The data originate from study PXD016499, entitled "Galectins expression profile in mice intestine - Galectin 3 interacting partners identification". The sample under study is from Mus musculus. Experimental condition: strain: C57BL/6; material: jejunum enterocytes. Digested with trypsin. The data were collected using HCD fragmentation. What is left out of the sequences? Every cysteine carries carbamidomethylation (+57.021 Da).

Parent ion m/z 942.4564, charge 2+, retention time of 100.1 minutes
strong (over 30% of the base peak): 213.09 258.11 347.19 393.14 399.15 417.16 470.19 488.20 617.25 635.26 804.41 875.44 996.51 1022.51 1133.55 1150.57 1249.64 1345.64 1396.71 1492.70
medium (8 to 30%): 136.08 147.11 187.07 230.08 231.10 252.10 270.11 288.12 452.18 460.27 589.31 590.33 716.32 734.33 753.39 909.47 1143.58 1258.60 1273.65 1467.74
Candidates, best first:
  [Acetyl]-STGEAFVQFASQEIAEK | fair
Neutral mass: 1882.898 Da
Assigned peaks:
147.11	y1
347.19	y3
460.27	y4
589.31	y5
804.41	y7
875.44	y8
1022.51	y9
1150.57	y10
1249.64	y11
1396.71	y12
1467.74	y13
231.10	b2
288.12	b3
417.16	b4
488.20	b5
635.26	b6
734.33	b7
1133.55	y10-NH3
213.09	b2-H2O
270.11	b3-H2O
399.15	b4-H2O
470.19	b5-H2O
617.25	b6-H2O
716.32	b7-H2O
187.07	int. GE
258.11	int. QE